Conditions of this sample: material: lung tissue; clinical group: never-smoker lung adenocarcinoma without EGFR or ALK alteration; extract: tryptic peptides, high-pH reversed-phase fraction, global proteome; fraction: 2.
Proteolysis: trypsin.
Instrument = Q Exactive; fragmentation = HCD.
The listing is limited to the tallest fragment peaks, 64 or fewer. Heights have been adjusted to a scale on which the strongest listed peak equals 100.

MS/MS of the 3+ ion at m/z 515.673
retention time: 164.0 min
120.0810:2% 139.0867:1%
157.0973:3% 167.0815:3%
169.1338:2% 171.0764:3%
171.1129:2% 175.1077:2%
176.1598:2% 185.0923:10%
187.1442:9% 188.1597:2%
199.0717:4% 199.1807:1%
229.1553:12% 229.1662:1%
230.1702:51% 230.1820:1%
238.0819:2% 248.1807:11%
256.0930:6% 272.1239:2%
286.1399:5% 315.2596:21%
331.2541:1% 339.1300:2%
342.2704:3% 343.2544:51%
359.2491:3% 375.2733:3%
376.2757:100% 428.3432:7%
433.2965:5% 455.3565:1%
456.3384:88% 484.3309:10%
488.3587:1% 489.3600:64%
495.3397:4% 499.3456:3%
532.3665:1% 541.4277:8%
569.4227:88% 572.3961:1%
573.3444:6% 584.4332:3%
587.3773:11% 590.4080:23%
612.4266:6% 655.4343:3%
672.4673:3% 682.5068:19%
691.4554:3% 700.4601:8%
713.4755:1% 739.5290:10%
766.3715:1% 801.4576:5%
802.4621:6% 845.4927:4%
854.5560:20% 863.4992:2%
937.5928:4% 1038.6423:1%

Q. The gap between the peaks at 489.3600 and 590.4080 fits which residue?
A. The two peaks differ by 101.0480; this matches threonine (T), residue mass 101.0477.

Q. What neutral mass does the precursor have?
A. It comes to 1543.997 Da, via (m/z − 1.00728) × 3.

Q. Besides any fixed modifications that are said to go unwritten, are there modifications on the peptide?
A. Yep: a TMT 6/10/11-plex tag on the N-terminus and a TMT 6/10/11-plex tag on K10.

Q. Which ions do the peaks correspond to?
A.
171.11 → int(LG)
230.17 → cleaved tag
286.14 → int(LGD)
315.26 → a1
343.25 → b1
359.25 → y1-NH3
376.28 → y1
428.34 → a2
456.34 → b2
489.36 → y2
541.43 → a3
569.42 → b3
572.40 → y3-H2O
590.41 → y3
682.51 → b4
691.46 → y4
739.53 → b5
845.49 → y6-H2O
854.56 → b6
863.50 → y6
937.59 → b7-H2O
1038.64 → b8-H2O

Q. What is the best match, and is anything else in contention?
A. [TMT6plex]-IIILGDTTLK[TMT6plex] [secure, 99%]

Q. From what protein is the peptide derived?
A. Ras-related protein Rab-7b (RAB7B, Q96AH8), residues 49 to 58.

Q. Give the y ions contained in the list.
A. y1, y2, y3, y4 and y6.

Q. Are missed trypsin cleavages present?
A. No site was missed.